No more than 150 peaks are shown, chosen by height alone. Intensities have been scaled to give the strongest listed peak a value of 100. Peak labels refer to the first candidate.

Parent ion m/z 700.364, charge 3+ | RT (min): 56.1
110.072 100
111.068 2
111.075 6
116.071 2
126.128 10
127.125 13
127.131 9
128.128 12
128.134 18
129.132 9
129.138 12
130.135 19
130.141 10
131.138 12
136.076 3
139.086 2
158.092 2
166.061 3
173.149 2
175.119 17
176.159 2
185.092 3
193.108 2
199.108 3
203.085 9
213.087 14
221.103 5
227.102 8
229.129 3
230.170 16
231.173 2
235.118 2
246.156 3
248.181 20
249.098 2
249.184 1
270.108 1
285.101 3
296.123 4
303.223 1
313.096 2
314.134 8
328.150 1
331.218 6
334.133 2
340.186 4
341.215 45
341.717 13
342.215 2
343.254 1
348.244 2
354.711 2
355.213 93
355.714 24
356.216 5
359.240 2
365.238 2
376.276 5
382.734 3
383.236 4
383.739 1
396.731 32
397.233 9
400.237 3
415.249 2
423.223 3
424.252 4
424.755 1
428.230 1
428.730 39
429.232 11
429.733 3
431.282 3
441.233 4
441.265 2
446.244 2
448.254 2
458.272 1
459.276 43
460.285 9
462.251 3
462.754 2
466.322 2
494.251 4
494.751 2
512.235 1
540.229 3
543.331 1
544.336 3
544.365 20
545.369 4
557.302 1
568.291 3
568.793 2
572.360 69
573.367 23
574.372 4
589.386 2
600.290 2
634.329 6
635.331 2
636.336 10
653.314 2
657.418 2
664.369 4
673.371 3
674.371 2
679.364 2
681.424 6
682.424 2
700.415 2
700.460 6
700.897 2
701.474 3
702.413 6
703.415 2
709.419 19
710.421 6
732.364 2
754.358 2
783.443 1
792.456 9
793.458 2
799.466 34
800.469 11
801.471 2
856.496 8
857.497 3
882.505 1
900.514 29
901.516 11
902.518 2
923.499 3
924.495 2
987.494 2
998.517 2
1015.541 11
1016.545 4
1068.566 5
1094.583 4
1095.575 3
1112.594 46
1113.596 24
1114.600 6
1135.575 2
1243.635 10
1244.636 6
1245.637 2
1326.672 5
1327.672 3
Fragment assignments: y1 = 175.119, y2 = 246.156, y3 = 359.240, y4 = 460.285, y6 = 702.413, y7 = 799.466, y7++ = 400.237, y8 = 900.514, y9 = 1015.541, y10 = 1112.594, y11 = 1243.635, b1 = 331.218, b2 = 459.276, b3 = 572.360, b4 = 709.419, b4++ = 355.213, b5++ = 428.730, b6 = 987.494, b6++ = 494.251, b8++ = 600.290, y1-NH3 = 158.092, y2-NH3 = 229.129, y8-H2O = 882.505, y9-NH3 = 998.517, y10-H2O = 1094.583, y12-CH4SO = 1326.672, b2-H2O = 441.265, b5-CH4SO = 792.456, b6-CH4SO = 923.499, b8-CH4SO = 1135.575, a1 = 303.223, a2 = 431.282, a3 = 544.365, a4 = 681.424, int. PD-CO = 185.092, int. TP = 199.108, int. PD = 213.087, int. PE = 227.102, int. HM(ox) = 285.101, int. PDT-H2O = 296.123, int. PDT = 314.134, int. TPE = 328.150, int. PEI = 340.186, int. TPEI = 441.233, int. PDTPE = 540.229, int. PDTPEI = 653.314, immonium H = 110.072, cleaved tag = 230.170, reporter = 126.128, reporter = 127.125, reporter = 127.131, reporter = 128.128, reporter = 128.134, reporter = 129.132, reporter = 129.138, reporter = 130.135, reporter = 130.141, reporter = 131.138, immonium H 13C = 111.075, cleaved tag 13C = 231.173, b4++ 13C = 355.714, b4++ 13C2 = 356.216, b5++ 13C = 429.232, b5++ 13C2 = 429.733, b6++ 13C = 494.751, a3 13C = 545.369, b3 13C = 573.367, b3 13C2 = 574.372, a4 13C = 682.424, y6 13C = 703.415, b4 13C = 710.421, b5-CH4SO 13C = 793.458, y7 13C = 800.469, y7 13C2 = 801.471, y8 13C = 901.516, y8 13C2 = 902.518, b6-CH4SO 13C = 924.495, y9 13C = 1016.545, y10 13C = 1113.596, y10 13C2 = 1114.600, y11 13C = 1244.636, y11 13C2 = 1245.637, y12-CH4SO 13C = 1327.672
First choice: (tmt)-TQIHM(ox)MPDTPEITLAR
Match confidence: 99%
PTMs: a TMT 6/10/11-plex tag on the N-terminus and oxidation on M5 | Share of listed intensity explained: 77% | Bond coverage: 14 of 15 | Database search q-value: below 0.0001 | From protein: Nebulin (NEB, F6U1P4) | Position in protein: 3457-3472 | Residues the ladder does not order: E11-I12

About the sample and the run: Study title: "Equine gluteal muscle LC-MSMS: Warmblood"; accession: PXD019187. The sample under study is from Equus caballus. Enzyme used for proteolysis: trypsin. Measurements were performed with Q Exactive HF as the instrument.